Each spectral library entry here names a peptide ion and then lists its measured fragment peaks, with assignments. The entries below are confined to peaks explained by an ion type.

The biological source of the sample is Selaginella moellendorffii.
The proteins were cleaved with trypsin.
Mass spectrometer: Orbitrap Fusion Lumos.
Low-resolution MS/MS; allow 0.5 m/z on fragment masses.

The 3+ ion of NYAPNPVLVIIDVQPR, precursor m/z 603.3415
272.23[0.271] (y2)
349.26[0.216] (b3)
400.30[0.257] (y3)
446.39[0.471] (b4)
470.57[0.269] (y8²⁺)
485.04[0.427] (b9²⁺)
499.49[0.220] (y4)
526.95[0.213] (y9²⁺)
541.61[0.858] (b10²⁺)
614.51[0.593] (y5)
615.44[0.195] (y5 13C)
705.13[0.381] (b13²⁺)
727.59[0.802] (y6)
728.65[0.281] (y6 13C)
730.83[0.707] (y13²⁺)
756.49[0.308] (b7)
766.18[1.000] (y14²⁺)
769.30[0.190] (b14²⁺)
822.59[0.180] (y7-H2O)
840.77[0.286] (y7)
841.70[0.142] (y7 13C)
847.78[0.148] (y15²⁺)
869.65[0.169] (b8)
968.78[0.424] (b9)
969.82[0.167] (b9 13C)
Estimated confidence: confident